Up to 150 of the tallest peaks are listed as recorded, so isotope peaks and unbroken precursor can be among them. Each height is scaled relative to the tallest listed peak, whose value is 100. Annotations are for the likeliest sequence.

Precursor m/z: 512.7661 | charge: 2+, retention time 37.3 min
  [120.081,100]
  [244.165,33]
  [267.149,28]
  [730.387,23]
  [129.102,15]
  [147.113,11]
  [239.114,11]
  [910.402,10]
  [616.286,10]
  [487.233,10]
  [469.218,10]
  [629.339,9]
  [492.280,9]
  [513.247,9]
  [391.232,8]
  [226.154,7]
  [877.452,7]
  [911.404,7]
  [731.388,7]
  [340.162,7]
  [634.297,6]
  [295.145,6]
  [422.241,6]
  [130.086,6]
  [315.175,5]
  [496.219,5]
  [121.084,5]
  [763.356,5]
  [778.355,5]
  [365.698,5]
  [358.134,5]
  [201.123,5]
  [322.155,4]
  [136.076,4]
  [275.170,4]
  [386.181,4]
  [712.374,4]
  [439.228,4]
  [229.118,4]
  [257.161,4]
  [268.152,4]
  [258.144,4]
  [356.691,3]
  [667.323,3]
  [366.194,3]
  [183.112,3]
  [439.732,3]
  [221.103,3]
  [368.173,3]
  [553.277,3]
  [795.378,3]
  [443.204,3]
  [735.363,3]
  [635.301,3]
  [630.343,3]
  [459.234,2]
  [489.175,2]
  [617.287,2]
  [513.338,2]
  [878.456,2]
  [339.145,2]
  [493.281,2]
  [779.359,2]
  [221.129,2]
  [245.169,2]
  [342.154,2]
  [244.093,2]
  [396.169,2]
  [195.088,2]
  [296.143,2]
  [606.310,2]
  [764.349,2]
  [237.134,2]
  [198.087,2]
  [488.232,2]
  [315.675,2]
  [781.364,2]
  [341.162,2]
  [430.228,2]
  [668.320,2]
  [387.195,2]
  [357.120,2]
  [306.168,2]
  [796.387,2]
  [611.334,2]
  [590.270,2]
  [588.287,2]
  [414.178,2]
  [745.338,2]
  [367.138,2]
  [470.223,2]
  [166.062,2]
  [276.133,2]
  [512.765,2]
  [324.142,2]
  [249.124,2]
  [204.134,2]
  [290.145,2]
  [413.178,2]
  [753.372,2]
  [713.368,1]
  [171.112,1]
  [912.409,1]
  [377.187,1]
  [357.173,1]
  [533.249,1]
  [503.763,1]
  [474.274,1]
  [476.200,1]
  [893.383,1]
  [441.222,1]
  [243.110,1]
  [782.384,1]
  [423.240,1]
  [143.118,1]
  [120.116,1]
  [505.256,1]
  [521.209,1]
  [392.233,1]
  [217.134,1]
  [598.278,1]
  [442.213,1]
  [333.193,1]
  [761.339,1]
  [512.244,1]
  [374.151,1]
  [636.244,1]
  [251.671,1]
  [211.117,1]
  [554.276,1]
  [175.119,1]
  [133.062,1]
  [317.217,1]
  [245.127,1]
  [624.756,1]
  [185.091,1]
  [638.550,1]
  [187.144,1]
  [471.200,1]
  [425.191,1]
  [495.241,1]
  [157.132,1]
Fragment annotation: {"120.081": "F immonium", "244.165": "y2", "267.149": "a2", "730.387": "y6", "129.102": "y1-H2O", "147.113": "y1", "239.114": "internal TH", "616.286": "b5-H2O", "487.233": "internal FTHT", "629.339": "y5", "492.280": "y4", "391.232": "y3", "226.154": "y2-H2O", "877.452": "y7", "731.388": "y6 13C", "340.162": "internal THT", "634.297": "b5", "295.145": "b2", "130.086": "y1-NH3", "315.175": "y5++", "121.084": "F immonium 13C", "763.356": "b6-H2O", "365.698": "y6++", "386.181": "internal FTH", "712.374": "y6-H2O", "439.228": "y7++", "268.152": "a2 13C", "356.691": "y6-H2O++", "439.732": "y7++ 13C", "221.103": "internal TH-H2O", "368.173": "internal FTH-H2O", "635.301": "b5 13C", "630.343": "y5 13C", "617.287": "b5-H2O 13C", "878.456": "y7 13C", "493.281": "y4 13C", "221.129": "internal FT-CO", "245.169": "y2 13C", "488.232": "internal FTHT 13C", "315.675": "y5++ 13C", "781.364": "b6", "341.162": "internal THT 13C", "430.228": "y7-H2O++", "306.168": "y5-H2O++", "611.334": "y5-H2O", "512.765": "precursor++", "249.124": "internal FT", "753.372": "a6", "533.249": "b4", "503.763": "precursor-H2O++", "474.274": "y4-H2O", "505.256": "a4", "392.233": "y3 13C", "217.134": "internal FP-CO", "211.117": "internal TH-CO", "245.127": "internal FP"}
Assignment: FFTHTFPK
How sure: 99%
Modifications: none | Elemental formula: C52H69N11O11 | Precursor error: -0.2 ppm | Share of listed intensity explained: 67% | Backbone bonds with an ion: 7 of 7 | Protein match: Histidine-rich glycoprotein (HRG, P04196) | Protein positions: 518-525 | Neutral mass: 1023.518 Da | Peptide ends: one end was not made by the enzyme | Residues the ladder does not order: none

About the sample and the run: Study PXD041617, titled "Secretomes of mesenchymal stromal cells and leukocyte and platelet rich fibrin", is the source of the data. Biological source: Homo sapiens. The sample: material: L-PRF conditioned medium; extract: conditioned medium, 3 kDa ultrafiltration. Proteolysis was carried out with trypsin. Spectra were recorded on LTQ Orbitrap Elite using HCD fragmentation.